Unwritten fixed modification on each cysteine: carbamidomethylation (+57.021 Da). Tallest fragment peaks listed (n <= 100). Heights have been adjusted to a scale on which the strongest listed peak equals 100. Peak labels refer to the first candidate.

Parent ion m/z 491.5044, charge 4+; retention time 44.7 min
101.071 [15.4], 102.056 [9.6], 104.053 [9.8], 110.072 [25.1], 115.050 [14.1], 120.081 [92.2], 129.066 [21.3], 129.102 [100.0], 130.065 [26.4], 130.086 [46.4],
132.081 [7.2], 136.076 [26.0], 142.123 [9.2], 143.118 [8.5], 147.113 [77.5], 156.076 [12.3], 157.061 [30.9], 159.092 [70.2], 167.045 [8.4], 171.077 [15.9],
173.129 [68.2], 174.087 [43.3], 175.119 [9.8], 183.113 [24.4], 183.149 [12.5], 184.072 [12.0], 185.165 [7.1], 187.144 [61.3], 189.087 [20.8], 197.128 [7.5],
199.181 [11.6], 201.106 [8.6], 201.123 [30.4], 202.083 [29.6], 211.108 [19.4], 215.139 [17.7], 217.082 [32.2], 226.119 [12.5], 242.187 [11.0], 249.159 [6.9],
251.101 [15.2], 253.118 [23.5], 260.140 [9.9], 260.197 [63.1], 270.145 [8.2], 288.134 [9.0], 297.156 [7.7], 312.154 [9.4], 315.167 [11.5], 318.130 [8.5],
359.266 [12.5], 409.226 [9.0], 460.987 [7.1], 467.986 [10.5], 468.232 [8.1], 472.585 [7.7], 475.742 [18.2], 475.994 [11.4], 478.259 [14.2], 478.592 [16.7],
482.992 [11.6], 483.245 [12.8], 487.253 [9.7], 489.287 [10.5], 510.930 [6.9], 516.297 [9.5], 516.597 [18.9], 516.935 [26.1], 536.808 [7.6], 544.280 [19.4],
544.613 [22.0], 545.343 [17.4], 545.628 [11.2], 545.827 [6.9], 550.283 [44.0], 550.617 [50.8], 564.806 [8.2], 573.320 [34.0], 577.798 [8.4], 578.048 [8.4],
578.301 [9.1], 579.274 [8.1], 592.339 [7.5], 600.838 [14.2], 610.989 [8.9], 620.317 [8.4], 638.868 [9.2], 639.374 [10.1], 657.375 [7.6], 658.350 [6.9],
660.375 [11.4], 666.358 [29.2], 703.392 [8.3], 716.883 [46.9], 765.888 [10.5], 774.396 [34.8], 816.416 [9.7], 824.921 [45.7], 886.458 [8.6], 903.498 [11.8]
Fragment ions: [(129.102, "y1-H2O"), (147.113, "y1"), (159.092, "Imm-W"), (260.197, "y2"), (550.617, "y13³⁺ 13C"), (716.883, "y11²⁺"), (130.086, "y1-NH3"), (824.921, "y13²⁺"), (550.283, "y13³⁺"), (174.087, "a2"), (774.396, "y12²⁺"), (573.320, "y9²⁺"), (202.083, "b2"), (666.358, "y10²⁺"), (516.935, "y12³⁺ 13C"), (516.597, "y12³⁺"), (545.343, "y4"), (478.592, "y11³⁺ 13C"), (478.259, "y11³⁺"), (359.266, "y3"), (184.072, "b2-H2O"), (903.498, "y7"), (315.167, "b3"), (660.375, "y5"), (242.187, "y2-H2O"), (765.888, "y12-NH3²⁺"), (487.253, "internal-KDKD"), (516.297, "y8²⁺"), (318.130, "internal-TDT"), (564.806, "y9-NH3²⁺"), (297.156, "b3-H2O")]
Candidate: NSLTDTWNKDKDWVLK (0.99)
Mods: none; Chemical formula: C88H135N23O28; Precursor error: +1.9 ppm; Precursor neutral mass: 1961.988 Da

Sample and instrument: Sample from Homo sapiens. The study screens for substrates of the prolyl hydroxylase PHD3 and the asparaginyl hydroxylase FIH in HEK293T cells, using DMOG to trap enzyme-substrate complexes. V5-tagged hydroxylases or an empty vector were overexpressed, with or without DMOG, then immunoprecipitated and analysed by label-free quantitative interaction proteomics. Experimental condition: strain: HEK293T; medium: DMEM with 10% fetal calf serum and 2 mM glutamine; method: Q Exactive, HCD, label-free. Proteins were subjected to digestion with trypsin. Fragmentation: HCD.